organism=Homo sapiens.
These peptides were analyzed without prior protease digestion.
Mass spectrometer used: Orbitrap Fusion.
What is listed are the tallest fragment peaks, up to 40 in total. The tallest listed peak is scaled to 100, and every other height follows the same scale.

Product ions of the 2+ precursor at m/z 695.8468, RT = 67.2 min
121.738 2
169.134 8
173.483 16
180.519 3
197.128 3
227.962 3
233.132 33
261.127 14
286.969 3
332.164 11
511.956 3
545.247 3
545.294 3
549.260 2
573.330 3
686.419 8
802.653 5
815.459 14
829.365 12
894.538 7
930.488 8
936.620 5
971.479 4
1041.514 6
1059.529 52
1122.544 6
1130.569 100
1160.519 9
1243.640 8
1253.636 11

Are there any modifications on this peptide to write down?
Yes. To report: oxidation on M1.

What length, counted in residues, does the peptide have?
Its length is 12 residues.

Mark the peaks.
573.330 y5
686.419 y6 +L
815.459 y7 +E
930.488 y8 +D
1059.529 y9 +E
1130.569 y10 +A
1243.640 y11 +L
261.127 b2 +M(ox)L
332.164 b3 +A
545.247 b9(2+)
1160.519 b10 +A
1041.514 y9-18
197.128 b2-64
233.132 a2

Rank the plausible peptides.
{"M(ox)LAEDELRDAVL": "99%"}

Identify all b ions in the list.
b2, b3, b9 and b10.